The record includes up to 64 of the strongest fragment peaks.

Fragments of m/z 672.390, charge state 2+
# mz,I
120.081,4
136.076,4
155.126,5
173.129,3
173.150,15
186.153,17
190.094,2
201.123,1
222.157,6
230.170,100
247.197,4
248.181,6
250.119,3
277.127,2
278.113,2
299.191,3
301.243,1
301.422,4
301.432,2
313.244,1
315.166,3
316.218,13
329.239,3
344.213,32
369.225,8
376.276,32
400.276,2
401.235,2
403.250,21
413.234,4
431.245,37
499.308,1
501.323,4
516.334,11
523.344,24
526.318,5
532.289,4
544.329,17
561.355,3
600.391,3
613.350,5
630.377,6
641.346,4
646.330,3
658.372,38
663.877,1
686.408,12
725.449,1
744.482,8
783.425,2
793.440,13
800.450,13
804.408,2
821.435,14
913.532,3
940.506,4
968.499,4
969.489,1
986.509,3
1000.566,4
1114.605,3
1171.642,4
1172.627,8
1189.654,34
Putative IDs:
1. (+229.16)-NSLNYFK(+229.16) (confidence 99%)
Bonds covered: 6 of 6; Observed mass: 1342.765 Da; Order not shown by the fragments: none
Fragment assignments: 376.28 -> y1, 523.34 -> y2, 686.41 -> y3, 800.45 -> y4, 913.53 -> y5, 1000.57 -> y6, 344.21 -> b1, 431.25 -> b2, 544.33 -> b3, 658.37 -> b4, 821.44 -> b5, 968.50 -> b6, 783.43 -> y4-NH3, 413.23 -> b2-H2O, 526.32 -> b3-H2O, 641.35 -> b4-NH3, 804.41 -> b5-NH3, 316.22 -> a1, 403.25 -> a2, 516.33 -> a3, 630.38 -> a4, 793.44 -> a5, 940.51 -> a6, 663.88 -> precursor-NH3++, 173.13 -> int(SL-CO), 201.12 -> int(SL), 250.12 -> int(NY-CO), 278.11 -> int(NY), 315.17 -> int(SLN), 120.08 -> imm(F), 136.08 -> imm(Y), 230.17 -> cleaved tag

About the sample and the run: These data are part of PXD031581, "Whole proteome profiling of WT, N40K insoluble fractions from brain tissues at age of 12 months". The biological material was derived from Mus musculus. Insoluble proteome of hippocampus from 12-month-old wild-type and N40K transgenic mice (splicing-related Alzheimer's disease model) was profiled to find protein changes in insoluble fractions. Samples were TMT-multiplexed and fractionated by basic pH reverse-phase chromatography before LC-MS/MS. Sample details: run type: fraction series; material: hippocampus; time: 12 months of age; extract: RIPA-insoluble fraction (8 M urea, 2% SDS); tmt mix: wild type and N40K transgenic; fraction: 25. Enzyme used for proteolysis: trypsin. The mass spectrometer used was Q Exactive HF, with HCD as the fragmentation method.